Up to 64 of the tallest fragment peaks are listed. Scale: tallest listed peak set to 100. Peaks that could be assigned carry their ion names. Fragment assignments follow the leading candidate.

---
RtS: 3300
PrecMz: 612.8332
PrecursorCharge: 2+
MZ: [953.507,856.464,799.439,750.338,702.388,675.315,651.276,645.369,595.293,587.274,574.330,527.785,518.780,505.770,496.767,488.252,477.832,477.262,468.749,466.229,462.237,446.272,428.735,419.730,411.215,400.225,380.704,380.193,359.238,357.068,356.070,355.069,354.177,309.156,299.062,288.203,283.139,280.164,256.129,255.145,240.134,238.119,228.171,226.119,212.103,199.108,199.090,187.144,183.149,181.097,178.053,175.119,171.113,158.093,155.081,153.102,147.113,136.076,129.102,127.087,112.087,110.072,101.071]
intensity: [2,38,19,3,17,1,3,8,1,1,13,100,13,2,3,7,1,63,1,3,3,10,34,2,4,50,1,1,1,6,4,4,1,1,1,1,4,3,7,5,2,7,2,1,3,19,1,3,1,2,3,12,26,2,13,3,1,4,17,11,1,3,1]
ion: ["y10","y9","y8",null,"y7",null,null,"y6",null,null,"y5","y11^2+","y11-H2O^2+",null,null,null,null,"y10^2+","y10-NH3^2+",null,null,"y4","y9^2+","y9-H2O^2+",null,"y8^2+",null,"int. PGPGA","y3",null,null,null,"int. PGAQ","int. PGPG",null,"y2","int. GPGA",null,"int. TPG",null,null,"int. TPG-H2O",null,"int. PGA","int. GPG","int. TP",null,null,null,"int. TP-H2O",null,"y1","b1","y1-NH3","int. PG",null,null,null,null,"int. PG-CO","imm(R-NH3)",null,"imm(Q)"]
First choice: [Acetyl]-KTPGPGAQSALR (90%)
PTMs: acetylation on the N-terminus
Chemical formula: C52H89N17O17
Calculated mass: 1223.6622 Da
Error: -8.5 ppm
Share of listed intensity explained: 84%
Cleavages seen: 11 of 11
Source protein: Small ribosomal subunit protein uS11 (RPS14, P62263)
Position in protein: 106-117
Organism: Homo sapiens
Measured neutral mass: 1223.652 Da
Order taken from the database: none

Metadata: Sample source (organism): Homo sapiens. The sample: strain: primary erythroid progenitor (CFU-E) cells; material: whole cell lysate; clinical group: healthy donor; treatment: unstimulated, growth factor deprived; method: label-free LC-MS/MS, Q Exactive. Fragmentation by HCD.